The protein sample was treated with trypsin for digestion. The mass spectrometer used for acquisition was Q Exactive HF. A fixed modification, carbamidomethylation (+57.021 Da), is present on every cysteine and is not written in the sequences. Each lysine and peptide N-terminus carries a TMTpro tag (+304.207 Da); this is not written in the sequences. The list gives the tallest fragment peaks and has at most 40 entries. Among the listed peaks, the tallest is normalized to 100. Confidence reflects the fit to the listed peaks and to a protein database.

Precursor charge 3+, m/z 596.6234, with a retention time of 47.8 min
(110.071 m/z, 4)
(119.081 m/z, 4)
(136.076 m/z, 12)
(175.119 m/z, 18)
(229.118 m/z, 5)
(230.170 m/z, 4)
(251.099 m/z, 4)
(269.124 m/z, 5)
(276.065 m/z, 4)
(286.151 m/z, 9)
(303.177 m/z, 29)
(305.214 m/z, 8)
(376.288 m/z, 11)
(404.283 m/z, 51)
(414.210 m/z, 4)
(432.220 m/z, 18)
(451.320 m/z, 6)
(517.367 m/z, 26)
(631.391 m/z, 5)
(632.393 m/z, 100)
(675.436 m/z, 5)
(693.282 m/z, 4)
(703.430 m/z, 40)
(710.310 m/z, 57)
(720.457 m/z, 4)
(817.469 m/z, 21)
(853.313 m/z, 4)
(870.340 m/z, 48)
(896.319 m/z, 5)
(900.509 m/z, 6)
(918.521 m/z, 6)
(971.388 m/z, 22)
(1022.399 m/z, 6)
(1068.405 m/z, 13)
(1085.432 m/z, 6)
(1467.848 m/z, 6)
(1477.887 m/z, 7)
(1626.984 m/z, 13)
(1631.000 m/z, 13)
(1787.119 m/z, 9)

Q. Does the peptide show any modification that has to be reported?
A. No, none to report.

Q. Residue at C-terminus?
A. Arginine, written R.

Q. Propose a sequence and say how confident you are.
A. VLDANTCDYEQR (confidence 99%)

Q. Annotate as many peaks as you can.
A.
m/z 136.076: imm Y
m/z 175.119: y1
m/z 229.118: internal LD
m/z 276.065: internal CD
m/z 286.151: y2-NH3
m/z 303.177: y2
m/z 305.214: whole tag
m/z 376.288: a1
m/z 404.283: b1
m/z 414.210: y3-H2O
m/z 432.220: y3
m/z 517.367: b2
m/z 632.393: b3
m/z 675.436: a4
m/z 693.282: y5-NH3
m/z 703.430: b4
m/z 710.310: y5
m/z 817.469: b5
m/z 853.313: y6-NH3
m/z 870.340: y6
m/z 900.509: b6-H2O
m/z 918.521: b6
m/z 971.388: y7
m/z 1068.405: y8-NH3
m/z 1085.432: y8

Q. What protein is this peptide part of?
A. Serine/threonine-protein kinase MARK1 (Mark1, O08678), residues 722 to 733 (other genes whose proteins hold it: 1).

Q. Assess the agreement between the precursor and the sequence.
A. Referenced to the computed m/z of 596.6233, the error is +0.2 ppm.